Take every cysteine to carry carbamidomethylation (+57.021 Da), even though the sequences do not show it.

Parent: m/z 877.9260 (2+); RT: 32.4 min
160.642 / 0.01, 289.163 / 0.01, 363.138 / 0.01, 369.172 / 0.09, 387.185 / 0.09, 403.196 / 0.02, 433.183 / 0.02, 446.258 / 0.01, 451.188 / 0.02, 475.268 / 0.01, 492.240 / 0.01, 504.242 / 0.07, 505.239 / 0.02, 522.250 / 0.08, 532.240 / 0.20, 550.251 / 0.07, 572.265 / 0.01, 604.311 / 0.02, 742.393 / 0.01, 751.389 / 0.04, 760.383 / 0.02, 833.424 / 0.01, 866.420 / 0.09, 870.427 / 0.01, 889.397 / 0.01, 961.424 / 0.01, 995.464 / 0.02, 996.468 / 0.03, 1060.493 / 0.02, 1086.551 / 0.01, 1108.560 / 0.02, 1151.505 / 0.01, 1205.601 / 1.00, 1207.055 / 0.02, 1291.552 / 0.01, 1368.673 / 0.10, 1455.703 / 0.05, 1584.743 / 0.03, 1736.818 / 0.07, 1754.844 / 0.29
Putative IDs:
#1 AVESYPLEDFSAEAVK 99%
Mods: none | Monoisotopic mass: 1753.8410 Da | Mass error: -2.0 ppm | Cleavages seen: 10 of 15 | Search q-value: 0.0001 | Peptide ends: one end was not made by the enzyme | Stretches of unproven order: A1-V2, S11-A12, E13-K16
Assigned peaks:
369.172 b4-H2O
387.185 b4
446.258 y4
522.250 a5
532.240 b5-H2O
550.251 b5
751.389 y7
760.383 b7
866.420 y8
995.464 y9
1108.560 y10
1151.505 b10
1205.601 y11
1368.673 y12
1455.703 y13
1584.743 y14
1754.844 parent

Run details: The sample derives from Periconia digitata. Conditions of this sample: strain: Y3 (CNCM I-4278); material: mycelium. Digest: trypsin. The instrument was timsTOF Pro.